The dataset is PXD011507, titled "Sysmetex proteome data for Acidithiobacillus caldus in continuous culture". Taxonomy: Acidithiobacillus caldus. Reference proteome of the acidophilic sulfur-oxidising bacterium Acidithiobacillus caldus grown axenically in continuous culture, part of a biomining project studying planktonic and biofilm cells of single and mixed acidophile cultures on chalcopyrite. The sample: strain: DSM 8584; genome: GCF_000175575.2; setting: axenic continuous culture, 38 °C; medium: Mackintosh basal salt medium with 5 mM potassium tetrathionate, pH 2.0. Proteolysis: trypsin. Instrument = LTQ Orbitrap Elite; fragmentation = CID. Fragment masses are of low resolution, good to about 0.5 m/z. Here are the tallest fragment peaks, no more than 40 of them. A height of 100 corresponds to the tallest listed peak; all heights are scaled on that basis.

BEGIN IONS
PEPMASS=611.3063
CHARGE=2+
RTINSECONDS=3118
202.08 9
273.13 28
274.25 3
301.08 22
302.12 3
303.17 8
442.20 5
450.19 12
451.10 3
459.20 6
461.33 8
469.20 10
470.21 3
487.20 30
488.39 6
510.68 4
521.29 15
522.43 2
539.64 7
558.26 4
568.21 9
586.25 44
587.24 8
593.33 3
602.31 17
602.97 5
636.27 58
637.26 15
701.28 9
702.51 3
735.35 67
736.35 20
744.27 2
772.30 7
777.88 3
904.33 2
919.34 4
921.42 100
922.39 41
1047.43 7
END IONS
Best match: SGGVWVDAFQR, probability 99%
Modifications: none | Molecular formula: C55H80N16O16 | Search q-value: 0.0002 | Neutral mass: 1220.598 Da | Residues the ladder does not order: S1-G3
Marked peaks:
202.08,b3
273.13,a4
301.08,b4
303.17,y2
450.19,y3
451.10,y3 iso1
459.20,a5
461.33,y7^2+
469.20,b5-H2O
487.20,b5
488.39,b5 iso1
510.68,y8^2+
521.29,y4
522.43,y4 iso1
558.26,a6
568.21,b6-H2O
586.25,b6
587.24,b6 iso1
602.31,p-H2O^2+
636.27,y5
637.26,y5 iso1
701.28,b7
735.35,y6
736.35,y6 iso1
744.27,a8
772.30,b8
904.33,y7-NH3
919.34,b9
921.42,y7
922.39,y7 iso1
1047.43,b10